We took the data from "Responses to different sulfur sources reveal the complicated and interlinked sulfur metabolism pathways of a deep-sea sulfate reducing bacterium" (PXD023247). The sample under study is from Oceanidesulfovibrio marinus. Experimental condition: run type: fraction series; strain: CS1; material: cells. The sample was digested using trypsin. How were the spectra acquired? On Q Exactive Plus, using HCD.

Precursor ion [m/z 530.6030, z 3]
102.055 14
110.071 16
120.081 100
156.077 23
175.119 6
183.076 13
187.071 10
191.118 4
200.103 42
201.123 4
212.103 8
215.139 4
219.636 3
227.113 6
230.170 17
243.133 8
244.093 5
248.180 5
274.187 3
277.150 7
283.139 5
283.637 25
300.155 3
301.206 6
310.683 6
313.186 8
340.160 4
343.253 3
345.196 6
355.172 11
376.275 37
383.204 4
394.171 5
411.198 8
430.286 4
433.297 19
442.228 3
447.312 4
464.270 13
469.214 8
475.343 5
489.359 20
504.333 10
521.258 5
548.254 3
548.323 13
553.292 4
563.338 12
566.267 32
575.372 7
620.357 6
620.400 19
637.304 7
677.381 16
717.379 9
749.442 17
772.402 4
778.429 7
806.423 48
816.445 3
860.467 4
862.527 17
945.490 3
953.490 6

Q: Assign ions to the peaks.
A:
156.077  y1
227.113  y2
355.172  y4
469.214  y5
566.267  y6
283.637  y6^2+
637.304  y7
301.206  b1
464.270  b2
563.338  b3
620.357  b4
677.381  b5
806.423  b6
953.490  b7
778.429  a6
187.071  int. GE
200.103  int. AGA
212.103  int. PN
244.093  int. GGE
283.139  int. APN
340.160  int. PNAG
411.198  int. PNAGA
102.055  E immonium
110.071  H immonium
120.081  F immonium
230.170  whole tag

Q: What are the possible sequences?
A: (+229.16)-AYVGGEFAPNAGAH, 0.99

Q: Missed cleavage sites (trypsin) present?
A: None were missed.

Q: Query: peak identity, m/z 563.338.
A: m/z 563.338 is identified as b3, representing the first 3 residues (AYV), charge 1+.

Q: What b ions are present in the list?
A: b1, b2, b3, b4, b5, b6 and b7.

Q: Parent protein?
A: Dissimilatory-type sulfite reductase subunit alpha (dsrA, A0A6P1ZMT0), residues 253 to 266.